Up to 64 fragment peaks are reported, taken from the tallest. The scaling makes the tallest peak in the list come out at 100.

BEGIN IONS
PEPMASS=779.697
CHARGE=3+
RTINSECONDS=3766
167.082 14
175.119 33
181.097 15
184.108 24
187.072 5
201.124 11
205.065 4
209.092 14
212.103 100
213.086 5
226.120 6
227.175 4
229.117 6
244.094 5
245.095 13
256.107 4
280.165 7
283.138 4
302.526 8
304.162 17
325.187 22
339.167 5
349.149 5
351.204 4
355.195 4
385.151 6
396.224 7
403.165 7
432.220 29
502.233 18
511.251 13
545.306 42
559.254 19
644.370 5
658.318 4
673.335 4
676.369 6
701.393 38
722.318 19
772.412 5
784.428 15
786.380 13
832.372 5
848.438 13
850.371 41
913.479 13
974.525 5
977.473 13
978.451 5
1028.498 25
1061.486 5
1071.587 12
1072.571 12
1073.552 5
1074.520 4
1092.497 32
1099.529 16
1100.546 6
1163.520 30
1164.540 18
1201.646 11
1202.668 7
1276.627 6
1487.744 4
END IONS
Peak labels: y1+ = 175.119 | y2+ = 304.162 | y3+ = 432.220 | y4+ = 545.306 | y5+ = 644.370 | y6+ = 701.393 | y6++ = 351.204 | y7+ = 848.438 | y8+ = 977.473 | y9+ = 1092.497 | y10+ = 1163.520 | y11+ = 1276.627 | b2+ = 245.095 | b4+ = 403.165 | b5+ = 502.233 | b6+ = 559.254 | b7+ = 722.318 | b8+ = 850.371 | b10+ = 1061.486 | y7-CH4SO+ = 784.428 | y8-CH4SO+ = 913.479 | y9-CH4SO+ = 1028.498 | b2-CH4SO+ = 181.097 | b4-CH4SO+ = 339.167 | b4-H2O+ = 385.151 | b7-CH4SO+ = 658.318 | b8-CH4SO+ = 786.380 | b8-H2O+ = 832.372 | int(PN-CO) = 184.108 | int(AD) = 187.072 | int(M(+15.99)G) = 205.065 | int(PN) = 212.103 | int(QP) = 226.120 | int(PNL) = 325.187 | int(GYQ) = 349.149 | int(PSAV) = 355.195 | int(PNLA) = 396.224 | int(PNLAD) = 511.251
Peptide matches: {"M(+15.99)PSAVGYQPNLADEM(+15.99)GVLQER": 0.99}
PTMs: oxidation on M1 and oxidation on M15
Elemental formula: C98H157N27O35S2
Calculated monoisotopic mass: 2336.0777 Da
Share of listed intensity explained: 77%
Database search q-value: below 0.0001
Neutral mass: 2336.069 Da
Order not shown by the fragments: M1-P2, S3-A4, P9-N10

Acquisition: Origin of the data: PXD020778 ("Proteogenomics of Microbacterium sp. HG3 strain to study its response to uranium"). Material from Microbacterium sp. was analysed. Conditions of this sample: strain: HG3. Digestion: trypsin. The mass spectrometer was Q Exactive HF.